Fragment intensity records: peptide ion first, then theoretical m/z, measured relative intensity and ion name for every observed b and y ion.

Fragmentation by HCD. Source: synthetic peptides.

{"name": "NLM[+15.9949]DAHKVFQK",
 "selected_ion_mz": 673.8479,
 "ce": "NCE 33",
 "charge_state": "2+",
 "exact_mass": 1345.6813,
 "mzs": [147.113, 228.134, 275.171, 422.240, 521.308, 560.284, 616.826, 649.403, 786.462, 857.499, 972.526, 1119.562],
 "intensities": [100, 48, 46, 37, 48, 52, 27, 30, 34, 34, 52, 40],
 "ann": ["y1", "b2", "y2", "y3", "y4", "y9^2", "y10^2", "y5", "y6", "y7", "y8", "y9"]}

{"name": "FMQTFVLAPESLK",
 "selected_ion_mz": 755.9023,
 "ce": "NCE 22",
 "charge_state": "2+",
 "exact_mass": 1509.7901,
 "mzs": [147.113, 260.197, 279.116, 347.229, 407.175, 508.222, 573.324, 616.848, 644.361, 655.291, 682.368, 754.359, 757.445, 856.514, 867.443, 938.480, 1003.582, 1104.630, 1164.576, 1232.688, 1251.608],
 "intensities": [4, 2, 18, 4, 32, 22, 74, 44, 90, 32, 6, 34, 99, 100, 25, 23, 44, 46, 1, 21, 1],
 "ann": ["y1", "y2", "b2", "y3", "b3", "b4", "y5", "y11^2", "y6", "b5", "y12^2", "b6", "y7", "y8", "b7", "b8", "y9", "y10", "b10", "y11", "b11"]}

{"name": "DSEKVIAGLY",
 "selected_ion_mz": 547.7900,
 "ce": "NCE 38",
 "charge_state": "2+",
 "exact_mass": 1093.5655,
 "mzs": [182.081, 203.066, 295.165, 332.109, 352.187, 372.200, 382.239, 400.711, 423.224, 460.204, 559.272, 672.356, 743.393, 763.471, 800.415, 892.514, 913.499],
 "intensities": [100, 4, 8, 4, 1, 1, 1, 1, 1, 10, 21, 8, 2, 1, 14, 1, 2],
 "ann": ["y1", "b2", "y2", "b3", "y3", "b7^2", "y7^2", "b8^2", "y4", "b4", "b5", "b6", "b7", "y7", "b8", "y8", "b9"]}